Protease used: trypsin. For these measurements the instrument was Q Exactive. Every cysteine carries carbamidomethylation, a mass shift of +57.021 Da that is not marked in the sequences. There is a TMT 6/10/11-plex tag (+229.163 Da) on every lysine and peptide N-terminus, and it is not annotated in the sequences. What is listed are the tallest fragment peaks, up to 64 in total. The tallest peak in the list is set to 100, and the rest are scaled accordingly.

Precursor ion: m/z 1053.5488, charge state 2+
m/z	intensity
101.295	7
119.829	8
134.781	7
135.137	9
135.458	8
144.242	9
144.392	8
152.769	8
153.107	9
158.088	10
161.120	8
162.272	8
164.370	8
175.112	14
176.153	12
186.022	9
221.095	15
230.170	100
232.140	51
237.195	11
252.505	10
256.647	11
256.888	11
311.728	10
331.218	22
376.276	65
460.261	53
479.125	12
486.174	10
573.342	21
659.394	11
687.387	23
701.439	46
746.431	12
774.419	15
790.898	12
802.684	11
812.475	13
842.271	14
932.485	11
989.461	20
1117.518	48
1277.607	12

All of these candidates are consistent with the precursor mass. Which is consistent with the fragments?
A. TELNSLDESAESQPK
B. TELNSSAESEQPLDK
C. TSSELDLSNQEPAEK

B, TELNSSAESEQPLDK. Matched ions (b and y): 6 for A, 9 for B and 2 for C.

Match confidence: confident, 99%
Identified fragments: 230.170 tag ion, 376.276 y1, 460.261 b2, 701.439 y4, 687.387 b4, 331.218 b1, 573.342 b3, 774.419 b5, 812.475 y5-NH3, 1277.607 b10, 659.394 a4, 932.485 b7